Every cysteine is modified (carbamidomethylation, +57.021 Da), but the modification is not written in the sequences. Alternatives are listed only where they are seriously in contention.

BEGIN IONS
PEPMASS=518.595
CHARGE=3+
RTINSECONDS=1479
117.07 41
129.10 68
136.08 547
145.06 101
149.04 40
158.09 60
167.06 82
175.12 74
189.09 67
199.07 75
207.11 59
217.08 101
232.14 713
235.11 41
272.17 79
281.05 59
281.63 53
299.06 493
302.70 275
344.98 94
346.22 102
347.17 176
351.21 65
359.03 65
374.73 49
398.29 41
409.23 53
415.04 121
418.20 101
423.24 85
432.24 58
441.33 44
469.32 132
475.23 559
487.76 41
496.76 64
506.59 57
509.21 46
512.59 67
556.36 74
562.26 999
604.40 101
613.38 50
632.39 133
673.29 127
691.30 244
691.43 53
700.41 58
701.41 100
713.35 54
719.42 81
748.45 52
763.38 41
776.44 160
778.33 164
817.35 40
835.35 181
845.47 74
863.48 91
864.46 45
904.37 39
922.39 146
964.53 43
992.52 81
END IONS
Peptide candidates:
#1 RKLAYSGSESGADGR	0.99
Modified residues: none
Formula: C63H104N22O24
Matched intensity: 75%
Cleavages seen: 11 of 14
Source protein: Uncharacterized protein KIAA0930 (KIAA0930, Q6ICG6)
Position in protein: 57-71
Organism: Homo sapiens
Observed mass: 1552.763 Da
Stretches of unproven order: R1-L3, G11-A12
Identified fragments: [(117.07, "internal SG-CO"), (136.08, "imm. Y"), (145.06, "internal SG"), (158.09, "y1-NH3"), (175.12, "y1"), (189.09, "internal SE-CO"), (199.07, "internal SE-H2O"), (207.11, "internal AY-CO"), (217.08, "internal SE"), (232.14, "y2"), (235.11, "internal AY"), (281.63, "y6²⁺"), (347.17, "y3"), (351.21, "b6-H2O²⁺"), (398.29, "b3"), (423.24, "b8-H2O²⁺"), (432.24, "b8²⁺"), (441.33, "a4"), (469.32, "b4"), (475.23, "y5"), (487.76, "b9-H2O²⁺"), (496.76, "b9²⁺"), (512.59, "p-H2O³⁺"), (562.26, "y6"), (604.40, "a5"), (632.39, "b5"), (673.29, "y7-H2O"), (691.30, "y7"), (691.43, "a6"), (701.41, "b6-H2O"), (719.42, "b6"), (748.45, "a7"), (776.44, "b7"), (778.33, "y8"), (817.35, "y9-H2O"), (835.35, "y9"), (845.47, "b8-H2O"), (863.48, "b8"), (904.37, "y10-H2O"), (922.39, "y10"), (964.53, "a9"), (992.52, "b9")]

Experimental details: Sample organism: Homo sapiens. Proteins were subjected to digestion with trypsin. Fragmentation method: HCD.